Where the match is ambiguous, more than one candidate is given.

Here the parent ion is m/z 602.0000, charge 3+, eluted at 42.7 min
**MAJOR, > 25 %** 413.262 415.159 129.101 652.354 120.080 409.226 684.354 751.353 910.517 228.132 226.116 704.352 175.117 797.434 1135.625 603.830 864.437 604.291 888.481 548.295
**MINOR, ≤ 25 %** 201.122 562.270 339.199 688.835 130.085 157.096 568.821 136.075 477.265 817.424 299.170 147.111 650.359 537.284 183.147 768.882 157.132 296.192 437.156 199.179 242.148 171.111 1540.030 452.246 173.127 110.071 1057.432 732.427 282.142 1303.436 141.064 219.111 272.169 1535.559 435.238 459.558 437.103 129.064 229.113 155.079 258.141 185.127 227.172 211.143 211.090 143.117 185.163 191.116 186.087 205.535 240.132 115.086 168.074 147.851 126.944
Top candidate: QGILGAQPQLIFQPHR selected as M+1
P(correct): 90%
Modified residues: none | Chemical formula: C82H131N25O21 | Theoretical neutral mass: 1801.9951 Da | Share of listed intensity explained: 27% | Cleavages seen: 9 of 15 | Protein: Cell cycle and apoptosis regulator protein 2 (CCAR2, Q8N163)
Interpreted peaks:
mz,ion
110.071,imm. H
120.080,imm. F
168.074,b2-H2O
175.117,y1
186.087,b2
242.148,internal LGA
282.142,b3-NH3
299.170,b3
339.199,internal PQL
409.226,y3
452.246,b5-NH3
537.284,y4
650.359,b7-H2O
684.354,y5
797.434,y6
910.517,y7
1135.625,y9

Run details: Taxon: Homo sapiens. The proteins underwent trypsin digestion. Peptides were fragmented with HCD.